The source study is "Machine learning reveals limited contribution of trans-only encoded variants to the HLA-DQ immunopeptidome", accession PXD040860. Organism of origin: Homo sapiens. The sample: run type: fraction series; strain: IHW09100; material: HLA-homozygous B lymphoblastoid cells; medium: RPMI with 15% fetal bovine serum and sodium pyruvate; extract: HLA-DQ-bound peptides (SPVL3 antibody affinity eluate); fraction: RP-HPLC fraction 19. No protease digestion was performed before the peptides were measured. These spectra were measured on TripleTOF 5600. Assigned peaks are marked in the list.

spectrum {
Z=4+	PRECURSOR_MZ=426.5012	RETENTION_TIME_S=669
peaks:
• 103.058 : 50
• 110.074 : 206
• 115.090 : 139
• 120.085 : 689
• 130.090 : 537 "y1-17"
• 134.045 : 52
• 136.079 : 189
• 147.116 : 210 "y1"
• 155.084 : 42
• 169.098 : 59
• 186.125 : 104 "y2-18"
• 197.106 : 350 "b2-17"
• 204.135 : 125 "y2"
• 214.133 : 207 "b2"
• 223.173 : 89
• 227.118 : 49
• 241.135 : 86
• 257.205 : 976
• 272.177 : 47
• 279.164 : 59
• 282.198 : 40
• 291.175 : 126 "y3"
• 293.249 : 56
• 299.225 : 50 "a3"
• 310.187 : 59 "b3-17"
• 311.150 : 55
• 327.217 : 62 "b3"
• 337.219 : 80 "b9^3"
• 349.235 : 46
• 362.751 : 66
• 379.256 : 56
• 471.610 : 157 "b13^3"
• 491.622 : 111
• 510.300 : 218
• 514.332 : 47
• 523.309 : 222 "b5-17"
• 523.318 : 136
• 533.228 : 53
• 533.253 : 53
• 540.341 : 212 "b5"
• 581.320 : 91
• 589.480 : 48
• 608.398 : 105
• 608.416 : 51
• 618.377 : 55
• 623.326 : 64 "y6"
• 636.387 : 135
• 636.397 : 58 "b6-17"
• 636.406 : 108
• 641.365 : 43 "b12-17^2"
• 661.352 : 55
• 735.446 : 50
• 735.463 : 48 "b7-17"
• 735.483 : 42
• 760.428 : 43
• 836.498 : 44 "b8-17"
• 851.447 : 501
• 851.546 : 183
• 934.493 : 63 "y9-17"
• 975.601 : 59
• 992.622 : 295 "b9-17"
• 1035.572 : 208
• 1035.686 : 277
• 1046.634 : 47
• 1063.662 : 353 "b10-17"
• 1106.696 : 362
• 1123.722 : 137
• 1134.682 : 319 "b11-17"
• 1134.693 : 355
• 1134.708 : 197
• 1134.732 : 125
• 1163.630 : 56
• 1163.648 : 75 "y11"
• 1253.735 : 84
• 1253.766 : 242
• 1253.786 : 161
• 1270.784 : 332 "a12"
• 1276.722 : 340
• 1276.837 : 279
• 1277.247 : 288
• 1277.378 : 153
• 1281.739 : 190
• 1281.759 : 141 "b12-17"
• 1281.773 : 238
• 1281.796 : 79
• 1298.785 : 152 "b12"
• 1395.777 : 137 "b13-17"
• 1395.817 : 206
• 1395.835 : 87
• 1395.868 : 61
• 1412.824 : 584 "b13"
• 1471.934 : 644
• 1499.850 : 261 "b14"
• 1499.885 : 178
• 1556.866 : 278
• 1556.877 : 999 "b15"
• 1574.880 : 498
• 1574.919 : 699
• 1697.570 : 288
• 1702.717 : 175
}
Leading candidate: GRIGRLVTRAAFNSGK
Match probability: 0.99
Modified residues: none; Elemental formula: C73H127N27O20; Precursor error: +0.4 ppm; Bond coverage: 9 of 15; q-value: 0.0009; Residues whose order the peaks leave open: G1-R2, G4-R5, L6-R9, A11-F12